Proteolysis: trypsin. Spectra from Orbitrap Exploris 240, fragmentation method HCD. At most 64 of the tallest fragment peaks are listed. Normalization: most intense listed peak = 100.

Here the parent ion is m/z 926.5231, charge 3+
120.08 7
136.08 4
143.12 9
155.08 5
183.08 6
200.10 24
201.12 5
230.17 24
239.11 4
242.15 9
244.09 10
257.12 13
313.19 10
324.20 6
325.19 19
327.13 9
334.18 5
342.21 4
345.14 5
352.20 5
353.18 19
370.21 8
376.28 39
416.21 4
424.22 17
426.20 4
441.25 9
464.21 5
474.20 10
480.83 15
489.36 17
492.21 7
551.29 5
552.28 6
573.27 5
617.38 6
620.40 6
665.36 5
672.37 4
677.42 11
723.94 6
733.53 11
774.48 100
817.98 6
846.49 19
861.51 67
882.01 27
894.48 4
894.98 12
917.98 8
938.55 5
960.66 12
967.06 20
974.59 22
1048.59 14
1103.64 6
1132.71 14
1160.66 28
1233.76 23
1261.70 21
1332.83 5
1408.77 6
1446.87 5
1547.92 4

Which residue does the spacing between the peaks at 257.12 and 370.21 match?
Observed 113.09, residue mass 113.08, matched to leucine or isoleucine (L/I).

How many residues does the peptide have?
A total of 23 residues.

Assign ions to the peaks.
y1 = 376.28, y2 = 733.53, y4 = 960.66, y4 2+ = 480.83, y6 = 1132.71, y7 = 1233.76, y7 2+ = 617.38, y8 = 1332.83, y9 = 1446.87, y9 2+ = 723.94, y10 = 1547.92, y11 2+ = 817.98, y12 2+ = 846.49, y13 2+ = 882.01, y14 2+ = 938.55, y15 2+ = 967.06, y16 2+ = 1048.59, b2 = 200.10, b3 = 257.12, b4 = 370.21, b5 = 441.25, y18-NH3 2+ = 1160.66, b2-NH3 = 183.08, b3-H2O = 239.11, b4-H2O = 352.20, b4-NH3 = 353.18, b5-NH3 = 424.22, b6-H2O = 551.29, b6-NH3 = 552.28, b7-NH3 = 665.36, a4 = 342.21, int(VT) = 201.12, int(QL) = 242.15, int(DQ) = 244.09, int(IAQ) = 313.19, int(LYG) = 334.18, int(TNVT) = 416.21, immonium Y = 136.08, whole tag = 230.17

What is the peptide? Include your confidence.
QAGIAQLYGIAGSTNVTGDQVK[+229.1629]K[+229.1629] 0.99